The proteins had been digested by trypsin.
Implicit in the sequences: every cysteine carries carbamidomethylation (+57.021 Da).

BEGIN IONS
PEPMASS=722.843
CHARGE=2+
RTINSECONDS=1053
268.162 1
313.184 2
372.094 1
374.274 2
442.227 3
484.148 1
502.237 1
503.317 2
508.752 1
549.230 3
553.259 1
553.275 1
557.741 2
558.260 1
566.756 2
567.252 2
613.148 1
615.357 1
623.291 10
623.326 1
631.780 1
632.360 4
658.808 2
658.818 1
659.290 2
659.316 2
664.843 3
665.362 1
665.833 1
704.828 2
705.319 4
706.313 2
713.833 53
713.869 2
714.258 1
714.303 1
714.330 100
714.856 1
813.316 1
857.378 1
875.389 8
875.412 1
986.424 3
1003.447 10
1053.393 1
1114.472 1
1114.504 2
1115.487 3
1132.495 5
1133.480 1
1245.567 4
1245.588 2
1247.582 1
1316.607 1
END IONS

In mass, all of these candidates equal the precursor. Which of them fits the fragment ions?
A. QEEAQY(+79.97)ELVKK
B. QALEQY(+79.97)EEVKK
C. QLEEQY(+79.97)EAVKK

B. The counts of b and y ions that match are 3 for A, 13 for B and 3 for C.

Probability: 99%
Matched peaks:
714.33: precursor-NH3++
713.83: precursor-H2O++
623.29: y9++
1003.45: y7+
875.39: y6+
1132.50: y8+
632.36: y5+
1245.57: y9+
442.23: b4+
986.42: y7-NH3+
557.74: y8-H2O++
374.27: y3+
503.32: y4+
659.32: y10++ 13C
313.18: b3+
658.81: y10++
813.32: b6+
553.26: b5-NH3+
1316.61: y10+
1053.39: b8-H2O+
1114.47: y8-H2O+
372.09: internal QY(+79.97)
857.38: y6-H2O+